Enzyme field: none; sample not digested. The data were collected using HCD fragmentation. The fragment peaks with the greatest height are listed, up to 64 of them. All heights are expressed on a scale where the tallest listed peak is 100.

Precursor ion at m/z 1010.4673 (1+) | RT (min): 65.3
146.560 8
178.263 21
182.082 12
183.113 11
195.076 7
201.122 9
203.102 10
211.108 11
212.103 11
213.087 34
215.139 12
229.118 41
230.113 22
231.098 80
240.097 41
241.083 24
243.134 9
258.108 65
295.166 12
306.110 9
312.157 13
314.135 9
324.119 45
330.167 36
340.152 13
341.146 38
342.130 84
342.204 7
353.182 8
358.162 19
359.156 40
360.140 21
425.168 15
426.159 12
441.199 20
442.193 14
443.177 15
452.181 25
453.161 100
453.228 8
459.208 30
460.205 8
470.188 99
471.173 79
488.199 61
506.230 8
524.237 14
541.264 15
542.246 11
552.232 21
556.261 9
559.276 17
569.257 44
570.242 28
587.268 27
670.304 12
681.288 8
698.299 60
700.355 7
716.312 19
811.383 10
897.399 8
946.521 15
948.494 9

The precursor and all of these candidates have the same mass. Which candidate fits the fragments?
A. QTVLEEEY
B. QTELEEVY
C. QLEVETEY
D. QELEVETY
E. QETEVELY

E

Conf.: 99%
Identified fragments:
- 182.082: y1
- 230.113: a2
- 258.108: b2
- 295.166: y2
- 312.157: int. TEV-H2O
- 330.167: int. TEV
- 340.152: int. EVE-H2O
- 342.130: int. ETE-H2O
- 342.204: int. VEL
- 358.162: int. EVE
- 359.156: b3
- 360.140: int. ETE
- 459.208: int. ETEV
- 460.205: a4
- 470.188: b4-H2O
- 471.173: b4-NH3
- 488.199: b4
- 559.276: a5
- 569.257: b5-H2O
- 570.242: b5-NH3
- 587.268: b5
- 698.299: b6-H2O
- 716.312: b6
- 811.383: b7-H2O